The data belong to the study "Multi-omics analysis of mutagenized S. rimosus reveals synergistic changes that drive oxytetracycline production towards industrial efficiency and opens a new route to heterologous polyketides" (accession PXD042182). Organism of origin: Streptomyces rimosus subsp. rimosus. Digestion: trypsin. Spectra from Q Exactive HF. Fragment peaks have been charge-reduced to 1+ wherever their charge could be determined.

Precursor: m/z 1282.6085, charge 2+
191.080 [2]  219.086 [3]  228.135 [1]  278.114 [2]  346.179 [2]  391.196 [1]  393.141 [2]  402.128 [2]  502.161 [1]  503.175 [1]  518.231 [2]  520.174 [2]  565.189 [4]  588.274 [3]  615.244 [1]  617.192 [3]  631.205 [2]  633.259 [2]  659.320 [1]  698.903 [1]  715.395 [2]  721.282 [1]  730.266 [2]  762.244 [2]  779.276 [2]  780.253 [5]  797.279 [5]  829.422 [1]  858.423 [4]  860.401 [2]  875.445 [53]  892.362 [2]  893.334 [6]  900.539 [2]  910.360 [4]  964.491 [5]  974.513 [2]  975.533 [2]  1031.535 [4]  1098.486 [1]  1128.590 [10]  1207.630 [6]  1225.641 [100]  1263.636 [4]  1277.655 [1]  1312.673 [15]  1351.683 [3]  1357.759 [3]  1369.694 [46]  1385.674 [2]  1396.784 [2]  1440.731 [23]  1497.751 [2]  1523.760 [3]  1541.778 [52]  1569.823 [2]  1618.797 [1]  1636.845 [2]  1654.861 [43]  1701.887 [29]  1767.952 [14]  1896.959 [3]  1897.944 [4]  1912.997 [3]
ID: YNDGDTMIITAGSPPGVPGTTNMVR - 0.99
Modifications: none
Chemical formula: C108H174N30O38S2
Calculated monoisotopic mass: 2563.2047 Da
Error: -0.9 ppm
Share of listed intensity explained: 80%
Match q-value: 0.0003
Species: Streptomyces rimosus
Measured neutral mass: 2563.202 Da
Order taken from the database: Y1-N2, G4-D5, T6-M7, P18-R25
Ions assigned: 278.114 (b2), 346.179 (int. TMI), 393.141 (b3), 402.128 (int. NDGD), 565.189 (b5), 779.276 (b7-H2O), 780.253 (b7-NH3), 797.279 (b7), 858.423 (y8-NH3), 875.445 (y8), 893.334 (b8-NH3), 910.360 (b8), 974.513 (y9), 1031.535 (y10), 1128.590 (y11), 1207.630 (y12-H2O), 1225.641 (y12), 1312.673 (y13), 1351.683 (y14-H2O), 1369.694 (y14), 1440.731 (y15), 1523.760 (y16-H2O), 1541.778 (y16), 1636.845 (y17-H2O), 1654.861 (y17), 1767.952 (y18)